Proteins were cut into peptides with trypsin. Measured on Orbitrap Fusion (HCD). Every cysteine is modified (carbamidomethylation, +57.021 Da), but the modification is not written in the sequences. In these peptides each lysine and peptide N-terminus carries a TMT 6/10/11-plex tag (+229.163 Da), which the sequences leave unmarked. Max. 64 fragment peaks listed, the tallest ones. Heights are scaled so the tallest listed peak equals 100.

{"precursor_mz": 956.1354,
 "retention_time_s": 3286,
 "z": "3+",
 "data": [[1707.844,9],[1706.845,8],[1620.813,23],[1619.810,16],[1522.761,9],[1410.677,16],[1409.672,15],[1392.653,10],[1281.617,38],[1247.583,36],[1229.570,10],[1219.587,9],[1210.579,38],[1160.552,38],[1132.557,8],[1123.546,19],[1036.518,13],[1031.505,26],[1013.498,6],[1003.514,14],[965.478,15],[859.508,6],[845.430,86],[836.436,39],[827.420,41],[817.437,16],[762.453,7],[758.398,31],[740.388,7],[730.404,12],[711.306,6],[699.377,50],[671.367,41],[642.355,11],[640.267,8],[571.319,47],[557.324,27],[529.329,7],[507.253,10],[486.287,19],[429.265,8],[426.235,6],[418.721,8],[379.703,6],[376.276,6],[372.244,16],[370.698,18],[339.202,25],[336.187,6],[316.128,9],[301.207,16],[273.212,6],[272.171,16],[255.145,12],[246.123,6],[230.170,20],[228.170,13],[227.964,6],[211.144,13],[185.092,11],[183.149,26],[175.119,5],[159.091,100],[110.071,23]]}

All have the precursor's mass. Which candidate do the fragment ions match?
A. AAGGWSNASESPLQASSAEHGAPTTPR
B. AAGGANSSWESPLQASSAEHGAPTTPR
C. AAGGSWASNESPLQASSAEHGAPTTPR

The answer is B. b and y ion matches: 24 for A, 27 for B and 24 for C.

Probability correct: 0.99
What each peak is:
- imm(W), 159.091
- b_8, 845.430
- y_7, 699.377
- y_5, 571.319
- b_8-H2O, 827.420
- b_6, 671.367
- y_8, 836.436
- b_10, 1160.552
- y_12, 1210.579
- y_13, 1281.617
- b_11, 1247.583
- b_7, 758.398
- b_5, 557.324
- internal PL-CO, 183.149
- b_9, 1031.505
- internal PLQ, 339.202
- imm(H), 110.071
- y_16 13C, 1620.813
- intact tag, 230.170
- b_4, 486.287
- y_11, 1123.546
- y_16, 1619.810
- b_2, 372.244
- b_1, 301.207
- y_2, 272.171
- y_14 13C, 1410.677
- a_8, 817.437
- y_14, 1409.672
- y_9, 965.478
- a_9, 1003.514
- y_10, 1036.518
- internal PL, 211.144
- a_7, 730.404
- y_2-NH3, 255.145
- internal SP, 185.092
- y_6, 642.355
- b_11-H2O, 1229.570
- y_14-NH3, 1392.653
- y_15, 1522.761
- y_17 13C, 1707.844
- a_11, 1219.587
- internal WE, 316.128
- y_17, 1706.845
- a_10, 1132.557
- b_3, 429.265
- y_8 2+, 418.721
- a_5, 529.329
- b_7-H2O, 740.388
- a_1, 273.212
- b_9-H2O, 1013.498
- internal SPLQ, 426.235
- y_1, 175.119